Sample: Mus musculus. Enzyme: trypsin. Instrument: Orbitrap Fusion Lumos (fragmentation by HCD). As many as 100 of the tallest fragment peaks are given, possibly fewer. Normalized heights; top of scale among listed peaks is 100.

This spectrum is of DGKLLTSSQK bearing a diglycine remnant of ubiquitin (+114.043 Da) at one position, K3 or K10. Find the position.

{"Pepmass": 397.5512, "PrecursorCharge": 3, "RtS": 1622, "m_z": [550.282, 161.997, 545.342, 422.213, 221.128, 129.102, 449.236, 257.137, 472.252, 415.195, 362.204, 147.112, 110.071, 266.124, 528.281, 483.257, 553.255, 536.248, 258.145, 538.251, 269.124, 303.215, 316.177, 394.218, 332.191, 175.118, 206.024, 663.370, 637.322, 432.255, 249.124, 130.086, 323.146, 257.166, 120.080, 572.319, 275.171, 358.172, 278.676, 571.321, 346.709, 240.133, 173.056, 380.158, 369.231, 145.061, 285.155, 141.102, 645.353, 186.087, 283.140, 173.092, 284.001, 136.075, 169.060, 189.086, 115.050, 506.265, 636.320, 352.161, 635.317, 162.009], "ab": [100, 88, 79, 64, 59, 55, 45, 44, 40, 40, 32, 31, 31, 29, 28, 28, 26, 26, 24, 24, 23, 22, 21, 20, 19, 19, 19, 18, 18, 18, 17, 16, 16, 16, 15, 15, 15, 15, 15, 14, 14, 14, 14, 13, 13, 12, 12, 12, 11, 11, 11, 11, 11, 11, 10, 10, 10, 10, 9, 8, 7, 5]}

Modification site K3, peptide DGK(+114.04)LLTSSQK. A modification at K3 accounts for b3 at 415.195, y4 at 449.236 and y5 at 550.282, whereas one at K10 does not.

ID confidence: 99%
Labelled peaks: y1-18 at 129.102, y1-17 at 130.086, a2 at 145.061, y1 at 147.112, b2 at 173.056, y3-17(2+) at 173.092, y2-17 at 258.145, y2 at 275.171, y6(2+) at 332.191, y3 at 362.204, b3 at 415.195, y4 at 449.236, b4 at 528.281, y5 at 550.282, y6-18 at 645.353, y6 at 663.370